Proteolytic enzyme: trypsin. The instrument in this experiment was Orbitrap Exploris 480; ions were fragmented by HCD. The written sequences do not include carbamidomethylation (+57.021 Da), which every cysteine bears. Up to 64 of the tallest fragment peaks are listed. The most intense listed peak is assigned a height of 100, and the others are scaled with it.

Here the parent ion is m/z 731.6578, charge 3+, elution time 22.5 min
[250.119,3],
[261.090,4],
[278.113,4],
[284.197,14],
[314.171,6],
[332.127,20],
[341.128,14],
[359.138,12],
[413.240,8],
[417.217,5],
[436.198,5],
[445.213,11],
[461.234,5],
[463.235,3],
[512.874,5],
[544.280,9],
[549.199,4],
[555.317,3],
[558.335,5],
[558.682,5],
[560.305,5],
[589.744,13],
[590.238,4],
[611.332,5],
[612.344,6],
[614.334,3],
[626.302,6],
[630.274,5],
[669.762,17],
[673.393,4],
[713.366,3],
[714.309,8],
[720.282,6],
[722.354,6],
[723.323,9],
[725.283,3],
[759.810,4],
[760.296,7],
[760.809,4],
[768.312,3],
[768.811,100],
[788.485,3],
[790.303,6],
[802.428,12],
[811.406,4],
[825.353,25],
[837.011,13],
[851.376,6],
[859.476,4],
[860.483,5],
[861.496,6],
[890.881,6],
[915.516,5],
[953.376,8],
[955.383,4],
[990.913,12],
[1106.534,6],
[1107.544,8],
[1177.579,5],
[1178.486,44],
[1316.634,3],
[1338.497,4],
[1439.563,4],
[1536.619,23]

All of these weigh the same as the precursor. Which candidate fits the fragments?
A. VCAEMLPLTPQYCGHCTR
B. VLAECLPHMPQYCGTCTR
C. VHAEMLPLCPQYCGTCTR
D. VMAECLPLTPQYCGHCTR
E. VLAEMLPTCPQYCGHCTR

Choice E, VLAEMLPTCPQYCGHCTR.

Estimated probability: 0.90
Peak labels: internal-EM (261.090) | b3 (284.197) | internal-LAE (314.171) | internal-AEM (332.127) | internal-PTC-H2O (341.128) | internal-PTC (359.138) | b4 (413.240) | y3 (436.198) | internal-LAEM (445.213) | b5 (544.280) | y9++ (589.744) | y5 (630.274) | y10++ (669.762) | y11++ (720.282) | y12-H2O++ (759.810) | y12-NH3++ (760.296) | y12++ (768.811) | y6 (790.303) | y13++ (825.353) | y14++ (890.881) | y7 (953.376) | y15++ (955.383) | y16++ (990.913) | y9 (1178.486) | y10 (1338.497) | y11 (1439.563) | y12 (1536.619)